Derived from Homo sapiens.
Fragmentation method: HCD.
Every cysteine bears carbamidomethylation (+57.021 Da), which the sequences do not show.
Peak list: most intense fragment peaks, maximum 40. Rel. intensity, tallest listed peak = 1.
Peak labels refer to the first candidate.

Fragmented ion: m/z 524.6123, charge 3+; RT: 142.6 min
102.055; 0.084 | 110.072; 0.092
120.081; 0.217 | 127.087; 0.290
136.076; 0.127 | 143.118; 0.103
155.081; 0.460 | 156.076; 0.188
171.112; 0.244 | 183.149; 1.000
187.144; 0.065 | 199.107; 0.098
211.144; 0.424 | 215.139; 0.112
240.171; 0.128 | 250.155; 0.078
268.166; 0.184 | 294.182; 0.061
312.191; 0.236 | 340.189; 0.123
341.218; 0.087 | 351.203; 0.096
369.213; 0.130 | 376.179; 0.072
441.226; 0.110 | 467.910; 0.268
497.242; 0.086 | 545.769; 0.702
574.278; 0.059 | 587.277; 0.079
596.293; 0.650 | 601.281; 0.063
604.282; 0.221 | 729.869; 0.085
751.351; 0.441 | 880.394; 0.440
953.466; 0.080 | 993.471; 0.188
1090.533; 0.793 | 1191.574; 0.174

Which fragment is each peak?
y(1) +H 156.076 | y(4) +YRE 604.282 | y(5) +F 751.351 | y(5)^2 376.179 | y(6) +E 880.394 | y(7) +L 993.471 | y(7)^2 497.242 | y(8) +P 1090.533 | y(8)^2 545.769 | y(9) +T 1191.574 | y(9)^2 596.293 | y(11)^3 +PI 467.910 | y(12)^2 +G 729.869 | b(2) +IG 171.112 | b(3) +P 268.166 | b(3)-H2O 250.155 | a(2) 143.118 | a(3) 240.171 | internal-GP-CO 127.087 | internal-GP 155.081 | internal-PI-CO 183.149 | internal-IT-CO 187.144 | internal-TP 199.107 | internal-PI 211.144 | internal-IT 215.139 | internal-PIT-H2O 294.182 | internal-PIT 312.191 | internal-PLE 340.189 | internal-GPIT 369.213 | Imm-E 102.055 | Imm-H 110.072 | Imm-F 120.081 | Imm-Y 136.076

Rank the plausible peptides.
IGPITPLEFYREH - 0.99